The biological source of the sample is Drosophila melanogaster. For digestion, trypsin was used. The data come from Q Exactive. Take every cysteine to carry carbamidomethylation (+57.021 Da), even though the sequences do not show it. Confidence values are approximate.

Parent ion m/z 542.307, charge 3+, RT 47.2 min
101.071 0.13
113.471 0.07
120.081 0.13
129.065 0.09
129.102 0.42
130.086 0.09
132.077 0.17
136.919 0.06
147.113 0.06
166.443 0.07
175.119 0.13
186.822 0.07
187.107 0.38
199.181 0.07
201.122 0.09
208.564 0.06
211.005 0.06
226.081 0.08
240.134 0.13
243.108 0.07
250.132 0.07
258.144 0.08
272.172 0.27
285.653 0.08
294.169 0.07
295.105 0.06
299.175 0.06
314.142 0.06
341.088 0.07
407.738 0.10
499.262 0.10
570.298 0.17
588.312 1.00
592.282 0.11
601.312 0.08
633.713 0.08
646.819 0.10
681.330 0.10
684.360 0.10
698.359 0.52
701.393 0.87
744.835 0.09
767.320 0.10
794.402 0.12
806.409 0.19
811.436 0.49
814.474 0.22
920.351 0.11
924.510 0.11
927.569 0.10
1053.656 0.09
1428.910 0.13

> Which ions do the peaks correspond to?
mz,ion
147.113,y1
588.312,y5
701.393,y6
814.474,y7
407.738,y7^2+
927.569,y8
499.262,b4
250.132,b4^2+
570.298,b5
285.653,b5^2+
698.359,b6
811.436,b7
924.510,b8
129.102,y1-18
130.086,y1-17
258.144,y2-17
684.360,y6-17
240.134,b2-17
120.081,b2-18^2+
681.330,b6-17
794.402,b7-17
243.108,int QN
101.071,imm. Q

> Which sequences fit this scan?
KQQNAQLLLGQQQK (99%)

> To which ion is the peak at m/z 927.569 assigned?
Ion y8 is the peak at m/z 927.569: the last 8 residues (LLLGQQQK), charge 1+.

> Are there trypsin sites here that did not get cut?
Number missed: 1, directly after K1.